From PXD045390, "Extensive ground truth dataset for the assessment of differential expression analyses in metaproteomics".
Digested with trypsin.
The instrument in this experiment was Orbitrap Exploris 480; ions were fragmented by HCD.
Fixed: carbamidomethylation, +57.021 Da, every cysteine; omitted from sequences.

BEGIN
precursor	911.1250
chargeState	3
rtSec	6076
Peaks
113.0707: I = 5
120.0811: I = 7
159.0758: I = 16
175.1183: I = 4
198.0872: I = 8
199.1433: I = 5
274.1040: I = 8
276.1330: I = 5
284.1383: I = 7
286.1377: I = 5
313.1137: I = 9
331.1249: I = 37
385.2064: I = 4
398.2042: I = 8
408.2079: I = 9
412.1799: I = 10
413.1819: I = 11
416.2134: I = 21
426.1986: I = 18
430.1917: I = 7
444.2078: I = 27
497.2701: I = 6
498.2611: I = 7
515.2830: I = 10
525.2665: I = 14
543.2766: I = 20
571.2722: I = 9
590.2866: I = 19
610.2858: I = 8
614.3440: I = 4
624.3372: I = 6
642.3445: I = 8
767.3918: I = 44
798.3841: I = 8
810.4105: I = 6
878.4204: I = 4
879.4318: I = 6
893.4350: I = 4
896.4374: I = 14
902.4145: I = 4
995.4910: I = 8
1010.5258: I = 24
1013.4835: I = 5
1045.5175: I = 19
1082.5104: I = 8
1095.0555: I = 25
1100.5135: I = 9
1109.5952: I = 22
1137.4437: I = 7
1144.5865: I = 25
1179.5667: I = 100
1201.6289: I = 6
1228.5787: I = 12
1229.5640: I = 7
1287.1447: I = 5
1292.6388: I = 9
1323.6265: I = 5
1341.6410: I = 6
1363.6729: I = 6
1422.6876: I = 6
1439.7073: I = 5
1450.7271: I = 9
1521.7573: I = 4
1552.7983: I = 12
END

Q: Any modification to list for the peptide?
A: No modifications to list.

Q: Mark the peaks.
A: [(408.21, "y(4)"), (571.27, "y(5)"), (286.14, "y(5)^2+"), (767.39, "y(7)"), (896.44, "y(8)"), (1082.51, "y(9)"), (1179.57, "y(10)"), (590.29, "y(10)^2+"), (1292.64, "y(11)"), (1363.67, "y(12)"), (1450.73, "y(13)"), (1045.52, "y(20)^2+"), (1095.06, "y(21)^2+"), (1287.14, "y(25)^2+"), (159.08, "b(2)"), (331.12, "b(4)"), (444.21, "b(5)"), (543.28, "b(6)"), (642.34, "b(7)"), (1144.59, "b(13)"), (1439.71, "b(16)"), (1552.80, "b(17)"), (878.42, "y(8)-18"), (198.09, "b(3)-18"), (313.11, "b(4)-18"), (426.20, "b(5)-18"), (525.27, "b(6)-18"), (624.34, "b(7)-18"), (416.21, "a(5)"), (515.28, "a(6)"), (199.14, "int VV"), (274.10, "int TGD"), (284.14, "int PW"), (385.21, "int GDIV"), (413.18, "int PWE")]

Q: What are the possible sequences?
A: GTGDIVVTSSVAGHSAIPWEPVYSSSK
Confidence: confident, 99%